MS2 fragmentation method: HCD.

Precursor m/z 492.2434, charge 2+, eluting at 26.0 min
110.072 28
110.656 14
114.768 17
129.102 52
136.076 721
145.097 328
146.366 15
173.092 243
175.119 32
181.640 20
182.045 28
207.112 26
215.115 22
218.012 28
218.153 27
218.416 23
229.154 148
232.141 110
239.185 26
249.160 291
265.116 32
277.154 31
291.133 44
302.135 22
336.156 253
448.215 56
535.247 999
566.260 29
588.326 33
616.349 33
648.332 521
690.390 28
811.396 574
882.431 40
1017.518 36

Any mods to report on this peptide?
No, nothing to report.

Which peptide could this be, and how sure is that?
TAYISSEGR
Confidence: very strong

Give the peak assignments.
imm. Y (136.076); a2 (145.097); b2 (173.092); y1 (175.119); y2-NH3 (215.115); y2 (232.141); int YI-CO (249.160); int YI (277.154); b3 (336.156); y4 (448.215); y5 (535.247); y6 (648.332); y7 (811.396); y8 (882.431)

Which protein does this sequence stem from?
5-hydroxytryptamine receptor 3C (HTR3C, Q8WXA8), residues 141 to 149.

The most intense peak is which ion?
The ion y5 gives the peak at m/z 535.247; it corresponds to the last 5 residues (SSEGR), charge 1+.

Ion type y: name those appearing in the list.
y1, y2, y4, y5, y6, y7 and y8.

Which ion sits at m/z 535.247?
The identity of the m/z 535.247 peak is y5: the last 5 residues (SSEGR), charge 1+.